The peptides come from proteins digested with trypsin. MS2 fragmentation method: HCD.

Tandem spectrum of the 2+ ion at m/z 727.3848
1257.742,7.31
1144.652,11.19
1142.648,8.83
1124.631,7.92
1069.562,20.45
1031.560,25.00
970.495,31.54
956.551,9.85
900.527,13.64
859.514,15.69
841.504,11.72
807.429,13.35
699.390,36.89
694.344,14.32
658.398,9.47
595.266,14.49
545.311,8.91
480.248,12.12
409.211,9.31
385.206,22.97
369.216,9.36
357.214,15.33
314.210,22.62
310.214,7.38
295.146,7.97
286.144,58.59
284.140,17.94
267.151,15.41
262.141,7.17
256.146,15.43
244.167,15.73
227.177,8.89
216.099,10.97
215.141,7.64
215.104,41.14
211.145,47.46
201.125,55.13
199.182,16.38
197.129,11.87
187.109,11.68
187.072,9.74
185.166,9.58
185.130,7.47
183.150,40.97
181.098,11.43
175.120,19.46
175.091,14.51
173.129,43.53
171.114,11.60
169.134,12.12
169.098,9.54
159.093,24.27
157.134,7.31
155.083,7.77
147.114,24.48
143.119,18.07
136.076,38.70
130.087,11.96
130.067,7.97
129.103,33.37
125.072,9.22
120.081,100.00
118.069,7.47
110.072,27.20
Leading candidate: VDAVVYLVDAFDK
ID confidence: secure
Other possibilities: -
Monoisotopic mass: 1452.7500 Da
Error: +3.4 ppm
Share of listed intensity explained: 38%
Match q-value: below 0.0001
Observed mass: 1452.755 Da
Annotation:
120.08 → imm. F
286.14 → b3
215.10 → b2
136.08 → imm. Y
129.10 → y1-18
970.50 → y8
147.11 → y1
385.21 → b4
1069.56 → y9
357.21 → a4
694.34 → y6
807.43 → y7
480.25 → y4
130.09 → y1-17
187.11 → a2
409.21 → y3
262.14 → y2